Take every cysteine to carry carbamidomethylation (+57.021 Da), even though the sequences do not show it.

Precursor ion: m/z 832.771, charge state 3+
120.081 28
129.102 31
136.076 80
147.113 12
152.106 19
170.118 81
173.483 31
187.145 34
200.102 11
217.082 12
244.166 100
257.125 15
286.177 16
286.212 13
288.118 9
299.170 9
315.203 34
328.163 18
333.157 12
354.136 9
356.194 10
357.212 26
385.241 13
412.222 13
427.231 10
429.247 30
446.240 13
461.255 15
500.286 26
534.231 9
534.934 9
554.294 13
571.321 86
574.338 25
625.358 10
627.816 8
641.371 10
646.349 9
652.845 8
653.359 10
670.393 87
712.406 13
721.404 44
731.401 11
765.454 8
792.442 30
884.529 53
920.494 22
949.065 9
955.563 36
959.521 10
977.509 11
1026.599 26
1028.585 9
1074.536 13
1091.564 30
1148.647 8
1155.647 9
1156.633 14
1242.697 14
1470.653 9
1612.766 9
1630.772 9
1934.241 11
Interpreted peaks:
| m/z | ion |
|---|---|
| 120.081 | imm(F) |
| 129.102 | y1-H2O |
| 136.076 | imm(Y) |
| 147.113 | y1 |
| 200.102 | int(AQ) |
| 217.082 | int(SE) |
| 244.166 | y2 |
| 257.125 | int(AQG) |
| 286.177 | int(AK(+86.04)) |
| 288.118 | int(SEA) |
| 299.170 | int(NAL) |
| 315.203 | y3 |
| 328.163 | int(AANA) |
| 333.157 | int(FNA) |
| 356.194 | int(VAAN) |
| 357.212 | int(AAK(+86.04)) |
| 412.222 | y4-NH3 |
| 429.247 | y4 |
| 446.240 | int(FNAL) |
| 461.255 | b4 |
| 500.286 | y5 |
| 554.294 | y6-NH3 |
| 571.321 | y6 |
| 574.338 | b5 |
| 627.816 | b11(2+) |
| 653.359 | y7-NH3 |
| 670.393 | y7 |
| 721.404 | b6 |
| 792.442 | b7 |
| 884.529 | y8 |
| 920.494 | b8 |
| 955.563 | y9 |
| 959.521 | b9-H2O |
| 977.509 | b9 |
| 1026.599 | y10 |
| 1074.536 | b10-NH3 |
| 1091.564 | b10 |
| 1155.647 | y11 |
| 1612.766 | b15 |
Suggested sequence: KFNALFAQGNYSEAAK(+86.04)VAANAPK (confidence 0.90)
PTMs: hydroxyisobutyrylation on K16
Chemical formula: C113H174N30O34
Calculated mass: 2495.2809 Da
Backbone bonds with an ion: 19 of 22
Measured neutral mass: 2495.291 Da
Stretches of unproven order: K1-A4

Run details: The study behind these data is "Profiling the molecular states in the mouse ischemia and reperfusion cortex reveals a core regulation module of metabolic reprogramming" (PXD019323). The sample under study is from Mus musculus. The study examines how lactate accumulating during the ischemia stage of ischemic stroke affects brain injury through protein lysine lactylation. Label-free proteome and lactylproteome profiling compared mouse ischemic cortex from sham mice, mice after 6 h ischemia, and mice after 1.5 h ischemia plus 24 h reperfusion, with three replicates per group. The peptides result from digestion with trypsin. MS2 spectra: HCD, acquired on Q Exactive Plus.